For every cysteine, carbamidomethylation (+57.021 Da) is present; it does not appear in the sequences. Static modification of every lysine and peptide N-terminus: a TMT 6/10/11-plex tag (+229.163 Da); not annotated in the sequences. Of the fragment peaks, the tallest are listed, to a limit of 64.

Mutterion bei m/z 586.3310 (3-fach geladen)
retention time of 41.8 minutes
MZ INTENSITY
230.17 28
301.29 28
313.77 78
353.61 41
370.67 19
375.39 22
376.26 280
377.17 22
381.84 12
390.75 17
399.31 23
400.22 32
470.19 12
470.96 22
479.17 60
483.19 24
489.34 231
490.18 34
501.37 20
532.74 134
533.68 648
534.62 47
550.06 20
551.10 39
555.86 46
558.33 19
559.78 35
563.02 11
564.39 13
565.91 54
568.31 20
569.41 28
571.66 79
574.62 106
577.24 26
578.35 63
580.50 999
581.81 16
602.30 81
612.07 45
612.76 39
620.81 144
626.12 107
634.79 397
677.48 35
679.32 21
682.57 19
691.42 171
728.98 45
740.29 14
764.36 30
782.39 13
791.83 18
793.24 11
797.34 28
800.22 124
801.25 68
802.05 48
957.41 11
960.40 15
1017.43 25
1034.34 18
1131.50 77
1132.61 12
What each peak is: b(1)+ (301.29), y(3)++ (313.77), y(1)+ (376.26), y(1)+ isotope (377.17), y(5)++ (399.31), b(2)+ (400.22), y(6)++ (479.17), b(3)-H2O+ (483.19), y(2)+ (489.34), y(2)+ isotope (490.18), y(8)++ (578.35), precursor-H2O+++ (580.50), b(4)+ (602.30), b(10)++ (634.79), y(10)++ (679.32), b(11)++ (691.42), y(11)++ (728.98), y(5)+ (797.34), b(6)+ (800.22), b(6)+ isotope (801.25), y(6)+ (957.41), b(7)+ (960.40), b(8)+ (1017.43), b(9)+ (1131.50), b(9)+ isotope (1132.61)
Possible sequences: {"AVTTPTCGNHIK": "99%"}
Calculated mass: 1755.9707 Da
Error: +0.2 ppm
Explained intensity: 59%
Bond coverage: 9 of 11
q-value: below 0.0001
Order not shown by the fragments: P5-T6

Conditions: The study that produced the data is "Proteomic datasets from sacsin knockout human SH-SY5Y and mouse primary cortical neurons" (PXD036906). The sample material stems from Mus musculus. Proteolytic enzyme: trypsin. Fragmentation = CID. Fragment masses are of low resolution, good to about 0.5 m/z.